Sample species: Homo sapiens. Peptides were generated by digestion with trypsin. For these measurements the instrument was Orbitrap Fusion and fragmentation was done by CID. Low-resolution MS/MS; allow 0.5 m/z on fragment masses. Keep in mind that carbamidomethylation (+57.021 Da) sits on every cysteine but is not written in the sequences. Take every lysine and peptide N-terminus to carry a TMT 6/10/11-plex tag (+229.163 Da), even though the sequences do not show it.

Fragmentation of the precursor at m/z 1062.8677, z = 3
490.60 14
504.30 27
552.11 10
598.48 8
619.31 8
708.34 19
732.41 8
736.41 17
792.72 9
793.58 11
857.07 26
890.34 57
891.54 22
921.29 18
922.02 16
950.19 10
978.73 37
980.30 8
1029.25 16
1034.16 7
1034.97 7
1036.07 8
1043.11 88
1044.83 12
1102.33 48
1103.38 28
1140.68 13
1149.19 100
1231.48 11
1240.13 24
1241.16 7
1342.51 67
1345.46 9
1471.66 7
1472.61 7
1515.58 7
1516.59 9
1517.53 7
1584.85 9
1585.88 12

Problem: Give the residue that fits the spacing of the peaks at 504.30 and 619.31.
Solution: The step is 115.01; aspartate (D) has residue mass 115.03 and matches it.

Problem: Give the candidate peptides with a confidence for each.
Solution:
1. SYIDRDSEYLLQENEPDGTLDQK [almost certain, 99%]

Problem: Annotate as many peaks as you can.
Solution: 504.30: y2, 619.31: y3, 732.41: y4, 890.34: y6, 1102.33: y8, 1231.48: y9, 1345.46: y10, 1240.13: y19++, 708.34: b4, 490.60: b6++, 598.48: b8++, 1471.66: b10, 736.41: b10++, 1584.85: b11, 857.07: b12++, 921.29: b13++, 978.73: b14++, 1043.11: b15++, 1149.19: b17++, 1342.51: b21++, 792.72: b11++ or y12-H2O++, 1103.38: y8 M+1, 1472.61: b10 M+1

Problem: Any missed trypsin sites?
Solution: The sequence shows 1: after R5.

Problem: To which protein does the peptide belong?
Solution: ATP-dependent DNA/RNA helicase DHX36 (DHX36, Q9H2U1), residues 161 to 183.

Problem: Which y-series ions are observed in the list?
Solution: y2, y3, y4, y6, y8, y9, y10 and y19.